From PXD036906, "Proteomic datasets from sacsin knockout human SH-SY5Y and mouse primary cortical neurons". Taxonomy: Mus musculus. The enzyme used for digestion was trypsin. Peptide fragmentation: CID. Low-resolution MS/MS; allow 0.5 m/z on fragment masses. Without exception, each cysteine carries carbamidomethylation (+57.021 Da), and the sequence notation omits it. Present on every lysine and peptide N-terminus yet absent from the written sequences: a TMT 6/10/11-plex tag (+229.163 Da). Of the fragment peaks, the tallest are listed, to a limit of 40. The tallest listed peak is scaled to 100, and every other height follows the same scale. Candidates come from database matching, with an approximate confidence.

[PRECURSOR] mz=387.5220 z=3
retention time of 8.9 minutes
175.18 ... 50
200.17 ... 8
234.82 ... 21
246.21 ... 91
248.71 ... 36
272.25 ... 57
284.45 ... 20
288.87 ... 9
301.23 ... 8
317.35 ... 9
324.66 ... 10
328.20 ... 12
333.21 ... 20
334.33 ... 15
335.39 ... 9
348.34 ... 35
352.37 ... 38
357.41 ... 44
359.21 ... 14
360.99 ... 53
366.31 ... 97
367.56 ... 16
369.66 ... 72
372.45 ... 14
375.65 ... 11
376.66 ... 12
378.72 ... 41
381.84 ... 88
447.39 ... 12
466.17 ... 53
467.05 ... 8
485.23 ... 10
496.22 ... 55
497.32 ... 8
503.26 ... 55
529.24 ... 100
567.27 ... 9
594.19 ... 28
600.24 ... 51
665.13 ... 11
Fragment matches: y1 175.18, y3 466.17, y4 594.19, y5 665.13, y5^2 333.21, b1 359.21, b2 496.22, b2^2 248.71, b3 567.27, b4^2 348.34, prec-H2O^3 381.84, y3+i 467.05, b2+i 497.32
Best candidate: EHAQMCR [confident]
PTMs: only the fixed ones; Share of listed intensity explained: 32%; Backbone bonds with an ion: 5 of 6; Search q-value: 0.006; From protein: Nesprin-1 (Syne1, Q6ZWR6); Residues: 4780-4786; Taxon: Mus musculus